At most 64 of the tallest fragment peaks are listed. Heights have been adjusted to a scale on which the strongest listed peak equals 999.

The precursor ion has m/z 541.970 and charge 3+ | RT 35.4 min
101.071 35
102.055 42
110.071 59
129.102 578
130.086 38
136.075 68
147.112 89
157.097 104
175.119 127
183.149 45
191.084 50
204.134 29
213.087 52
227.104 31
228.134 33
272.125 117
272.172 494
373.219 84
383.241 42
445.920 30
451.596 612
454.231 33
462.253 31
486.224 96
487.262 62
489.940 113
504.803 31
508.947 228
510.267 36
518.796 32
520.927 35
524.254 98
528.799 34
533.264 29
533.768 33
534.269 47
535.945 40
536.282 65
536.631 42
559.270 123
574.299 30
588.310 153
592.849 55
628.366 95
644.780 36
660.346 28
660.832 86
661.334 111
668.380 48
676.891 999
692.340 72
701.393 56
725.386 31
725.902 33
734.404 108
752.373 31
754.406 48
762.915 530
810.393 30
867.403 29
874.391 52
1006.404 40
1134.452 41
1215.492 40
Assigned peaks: Imm-Q 101.07 | a2 129.10 | b2 157.10 | y1 175.12 | DP internal 213.09 | b3 272.13 | y3 373.22 | y12^3 451.60 | b9^2 462.25 | y4 487.26 | y13^3 489.94 | y14^3 508.95 | b10^2 518.80 | y9^2 528.80 | y5 588.31 | y10^2 592.85 | y11^2 628.37 | y12-NH3^2 668.38 | y12^2 676.89 | y6 701.39 | b14^2 725.39 | y13^2 734.40 | y14^2 762.92
Rank 1: VGDPAKRQAITNPTR
Reliability: almost certain, 99%
Modified residues: none; Chemical formula: C68H118N24O22; Calculated monoisotopic mass: 1622.8853 Da; Intensity explained: 64%; Cleavages seen: 11 of 14; Precursor neutral mass: 1622.888 Da; Order taken from the database: R7-A9, P13-T14

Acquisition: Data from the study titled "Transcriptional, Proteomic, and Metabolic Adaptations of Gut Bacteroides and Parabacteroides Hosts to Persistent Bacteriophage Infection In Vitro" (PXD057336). Proteins were subjected to digestion with trypsin. Peptides were fragmented with HCD and the spectra were recorded on Orbitrap Exploris 480.